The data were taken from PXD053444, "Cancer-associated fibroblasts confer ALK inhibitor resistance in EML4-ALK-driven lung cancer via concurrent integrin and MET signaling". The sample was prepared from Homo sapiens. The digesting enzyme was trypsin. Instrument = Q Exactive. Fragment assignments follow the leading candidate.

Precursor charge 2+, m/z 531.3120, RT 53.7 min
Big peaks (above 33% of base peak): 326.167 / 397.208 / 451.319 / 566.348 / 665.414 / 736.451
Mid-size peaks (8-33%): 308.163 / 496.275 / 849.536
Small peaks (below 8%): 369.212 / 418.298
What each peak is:
m/z 451.319: y1 +K(tmtpro)
m/z 566.348: y2 +D
m/z 665.414: y3 +V
m/z 736.451: y4 +A
m/z 849.536: y5 +L
m/z 326.167: b3 +DPL
m/z 397.208: b4 +A
m/z 496.275: b5 +V
m/z 308.163: b3-H2O
m/z 369.212: a4
Call: DPLAVDK(tmtpro)
Estimated probability: 99%
Explained intensity: 99%
Bond coverage: 5 of 6
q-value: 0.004
Protein match: Protein S100-A10 (S100A10, P60903)
Position in protein: 48-54
Observed mass: 1060.609 Da
Residues the ladder does not order: D1-P2